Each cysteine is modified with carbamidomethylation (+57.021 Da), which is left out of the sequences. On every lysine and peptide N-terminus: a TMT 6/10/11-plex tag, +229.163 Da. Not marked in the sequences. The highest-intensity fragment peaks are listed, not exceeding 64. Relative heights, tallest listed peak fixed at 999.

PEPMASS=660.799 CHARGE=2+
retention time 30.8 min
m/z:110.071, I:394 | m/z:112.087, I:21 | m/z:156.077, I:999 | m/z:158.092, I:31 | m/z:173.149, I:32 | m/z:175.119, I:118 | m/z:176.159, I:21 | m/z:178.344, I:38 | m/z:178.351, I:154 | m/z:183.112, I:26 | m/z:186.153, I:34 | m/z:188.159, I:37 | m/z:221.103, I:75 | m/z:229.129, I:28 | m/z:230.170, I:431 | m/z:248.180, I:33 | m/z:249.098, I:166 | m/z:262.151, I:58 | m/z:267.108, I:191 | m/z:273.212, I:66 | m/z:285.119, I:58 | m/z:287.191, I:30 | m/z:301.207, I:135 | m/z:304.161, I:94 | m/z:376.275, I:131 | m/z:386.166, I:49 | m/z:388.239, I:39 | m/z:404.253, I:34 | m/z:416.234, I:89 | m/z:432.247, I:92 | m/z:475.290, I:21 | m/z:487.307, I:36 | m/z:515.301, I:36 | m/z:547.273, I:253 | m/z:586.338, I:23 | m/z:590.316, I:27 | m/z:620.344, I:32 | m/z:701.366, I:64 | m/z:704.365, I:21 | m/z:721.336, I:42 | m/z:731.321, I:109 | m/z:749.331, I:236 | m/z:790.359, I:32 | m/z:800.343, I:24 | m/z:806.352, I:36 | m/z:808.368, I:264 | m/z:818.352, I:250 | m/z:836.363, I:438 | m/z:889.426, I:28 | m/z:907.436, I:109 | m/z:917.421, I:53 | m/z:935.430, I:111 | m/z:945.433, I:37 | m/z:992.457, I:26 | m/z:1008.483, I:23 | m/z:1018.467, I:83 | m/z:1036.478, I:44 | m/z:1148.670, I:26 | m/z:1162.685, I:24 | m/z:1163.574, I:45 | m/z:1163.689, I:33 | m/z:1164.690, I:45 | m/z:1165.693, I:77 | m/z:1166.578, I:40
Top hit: AMDDSSVTEH, 0.99
Mods: only the fixed ones
Bond coverage: 8 of 9
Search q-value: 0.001
Cleavage: one end was not made by the enzyme
Order not fixed by the main ion series: D4-S5
Peak annotations:
* 156.077 = y1 +H
* 285.119 = y2 +E
* 386.166 = y3 +T
* 301.207 = b1 +A
* 432.247 = b2 +M
* 547.273 = b3 +D
* 749.331 = b5 +DS
* 836.363 = b6 +S
* 935.430 = b7 +V
* 1036.478 = b8 +T
* 267.108 = y2-H2O
* 731.321 = b5-H2O
* 818.352 = b6-H2O
* 917.421 = b7-H2O
* 1018.467 = b8-H2O
* 273.212 = a1
* 404.253 = a2
* 721.336 = a5
* 808.368 = a6
* 907.436 = a7
* 1008.483 = a8
* 110.071 = immonium H
* 230.170 = whole tag

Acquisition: The study's record names Homo sapiens and Mus musculus. The study profiles proteome, phosphoproteome and enriched kinome of estrogen receptor-positive breast cancer patient-derived xenograft tumors, including ESR1 fusion-driven models, to find kinase reprogramming that could be targeted. Tumors were compared in multiplexed TMT experiments with deep fractionation and by targeted kinobead assays. Recorded for this sample: material: patient-derived xenograft tumor; clinical group: ER-positive breast cancer; fraction: 04. Peptides were produced with trypsin as the protease. Spectra from LTQ Orbitrap, fragmentation method HCD.